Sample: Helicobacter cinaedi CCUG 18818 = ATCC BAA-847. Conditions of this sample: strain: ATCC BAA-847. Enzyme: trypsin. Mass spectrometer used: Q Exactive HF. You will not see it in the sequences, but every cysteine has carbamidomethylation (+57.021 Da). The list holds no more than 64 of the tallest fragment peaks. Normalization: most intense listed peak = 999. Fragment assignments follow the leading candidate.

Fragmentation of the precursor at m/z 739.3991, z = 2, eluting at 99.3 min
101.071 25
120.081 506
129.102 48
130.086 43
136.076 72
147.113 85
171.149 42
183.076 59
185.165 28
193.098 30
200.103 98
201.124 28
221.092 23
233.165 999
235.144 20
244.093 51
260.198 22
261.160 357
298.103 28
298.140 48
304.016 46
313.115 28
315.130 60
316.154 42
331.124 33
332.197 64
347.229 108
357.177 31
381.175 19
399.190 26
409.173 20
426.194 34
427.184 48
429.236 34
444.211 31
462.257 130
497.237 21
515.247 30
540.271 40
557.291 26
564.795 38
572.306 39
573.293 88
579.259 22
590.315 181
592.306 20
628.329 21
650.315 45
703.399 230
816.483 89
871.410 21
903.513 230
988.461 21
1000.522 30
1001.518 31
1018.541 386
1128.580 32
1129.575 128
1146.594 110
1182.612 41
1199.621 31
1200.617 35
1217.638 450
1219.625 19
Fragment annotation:
233.165	a_2
120.081	F immonium
1217.638	y_11
1018.541	y_9
261.160	b_2
703.399	y_6
903.513	y_8
590.315	y_5
462.257	y_4
1129.575	y_10-NH3
1146.594	y_10
347.229	y_3
200.103	int(AQ)
816.483	y_7
573.293	y_5-NH3
147.113	y_1
332.197	b_3
315.130	int(AQD)
244.093	int(QD)
129.102	y_1-H2O
130.086	y_1-NH3
572.306	y_5-H2O
564.795	y_10-H2O++
1200.617	y_11-NH3
429.236	int(DSLL)
331.124	int(QDS)
1128.580	y_10-H2O
357.177	int(LQD)
444.211	int(QDSL)
1199.621	y_11-H2O
1001.518	y_9-NH3
1000.522	y_9-H2O
313.115	int(QDS-H2O)
201.124	int(SL)
101.071	Q immonium
260.198	y_2
Best hit: FIAQDSLLQDSLK
ID confidence: almost certain
PTMs: none; Molecular formula: C66H108N16O22; Error: +0.8 ppm; Intensity explained: 84%; Cleavages seen: 11 of 12; Source protein: Cell division ATP-binding protein FtsE (metN, A0AAI8QI11); Location: 306-318; Organism: Helicobacter cinaedi; Observed mass: 1476.784 Da